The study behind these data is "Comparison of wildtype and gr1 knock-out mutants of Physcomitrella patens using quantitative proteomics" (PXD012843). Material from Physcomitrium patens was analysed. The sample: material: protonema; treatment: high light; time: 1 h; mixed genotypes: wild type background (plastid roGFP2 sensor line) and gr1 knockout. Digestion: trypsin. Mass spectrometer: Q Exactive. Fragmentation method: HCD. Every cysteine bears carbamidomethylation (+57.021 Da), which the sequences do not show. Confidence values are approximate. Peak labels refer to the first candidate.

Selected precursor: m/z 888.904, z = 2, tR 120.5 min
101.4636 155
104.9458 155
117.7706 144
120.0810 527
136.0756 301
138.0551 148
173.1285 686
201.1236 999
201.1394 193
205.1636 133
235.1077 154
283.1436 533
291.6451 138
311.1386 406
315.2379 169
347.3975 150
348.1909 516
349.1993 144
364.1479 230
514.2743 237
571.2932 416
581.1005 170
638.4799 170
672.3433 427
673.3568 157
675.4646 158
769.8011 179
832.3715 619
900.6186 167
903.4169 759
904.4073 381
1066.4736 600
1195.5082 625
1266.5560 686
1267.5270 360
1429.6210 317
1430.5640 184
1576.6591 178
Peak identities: 514.2743 y5, 571.2932 y6 +G, 672.3433 y7 +T, 832.3715 y8 +C, 903.4169 y9 +A, 1066.4736 y10 +Y, 1195.5082 y11 +E, 1266.5560 y12 +A, 1429.6210 y13 +Y, 201.1236 b2 +TV, 348.1909 b3 +F, 173.1285 a2, 235.1077 int. YA, 283.1436 int. FY-CO, 311.1386 int. FY, 364.1479 int. YAE, 120.0810 imm F, 136.0756 imm Y
Best match: TVFYAEYACTGPGANR, probability 99%
Monoisotopic mass: 1775.7937 Da
Bond coverage: 10 of 15
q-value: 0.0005
Observed mass: 1775.793 Da
Order not shown by the fragments: T1-V2, P12-R16